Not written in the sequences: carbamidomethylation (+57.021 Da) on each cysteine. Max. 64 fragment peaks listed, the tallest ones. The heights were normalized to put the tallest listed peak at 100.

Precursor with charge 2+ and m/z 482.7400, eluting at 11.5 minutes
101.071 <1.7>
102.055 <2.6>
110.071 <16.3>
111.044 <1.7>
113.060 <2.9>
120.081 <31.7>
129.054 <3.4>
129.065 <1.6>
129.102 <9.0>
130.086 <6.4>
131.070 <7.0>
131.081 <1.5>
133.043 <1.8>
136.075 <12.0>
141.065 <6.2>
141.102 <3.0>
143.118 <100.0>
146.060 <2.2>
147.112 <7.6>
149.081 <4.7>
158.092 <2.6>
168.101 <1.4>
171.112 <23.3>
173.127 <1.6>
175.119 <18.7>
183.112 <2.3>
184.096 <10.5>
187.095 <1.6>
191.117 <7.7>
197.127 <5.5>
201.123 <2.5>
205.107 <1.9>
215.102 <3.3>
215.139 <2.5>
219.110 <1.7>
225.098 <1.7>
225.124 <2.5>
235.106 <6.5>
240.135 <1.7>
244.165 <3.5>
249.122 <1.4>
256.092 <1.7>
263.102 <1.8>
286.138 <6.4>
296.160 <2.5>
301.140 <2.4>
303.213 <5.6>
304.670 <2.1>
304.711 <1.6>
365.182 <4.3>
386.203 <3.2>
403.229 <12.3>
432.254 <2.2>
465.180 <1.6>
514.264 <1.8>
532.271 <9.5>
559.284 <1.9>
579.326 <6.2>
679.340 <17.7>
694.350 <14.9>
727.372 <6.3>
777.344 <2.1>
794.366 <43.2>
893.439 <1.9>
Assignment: AVDFEK(succ)R (prob. 0.90)
Formula: C42H65N11O15 | Calculated monoisotopic mass: 963.4662 Da | Precursor error: -0.7 ppm | Intensity explained: 60% | Cleavages seen: 6 of 6 | Peptide ends: one end was not made by the enzyme
Ion assignments: {"Imm-E": 102.055, "Imm-F": 120.081, "a2": 143.118, "y1-NH3": 158.092, "b2": 171.112, "y1": 175.119, "int. VD": 215.102, "int. DF-CO": 235.106, "int. DF": 263.102, "b3": 286.138, "y2-NH3": 386.203, "y2": 403.229, "y3-H2O": 514.264, "y3": 532.271, "y4": 679.340, "y5-NH3": 777.344, "y5": 794.366, "y6": 893.439}

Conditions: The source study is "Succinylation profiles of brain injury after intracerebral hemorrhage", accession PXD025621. The sample analysed here came from Mus musculus. The study asks how lysine succinylation of brain proteins changes after intracerebral hemorrhage in mice. Hemorrhage was induced by collagenase injection into the left striatum, with saline-injected sham controls. Brain tissue was taken 3 days later for label-free quantitative succinylproteomics, with three biological replicates per group. Sample conditions: strain: C57BL/6; material: brain tissue; treatment: sham (saline injection); time: 3 days after surgery; extract: succinyllysine-enriched peptides. Digested with trypsin. MS instrument: Q Exactive HF | fragmentation: HCD.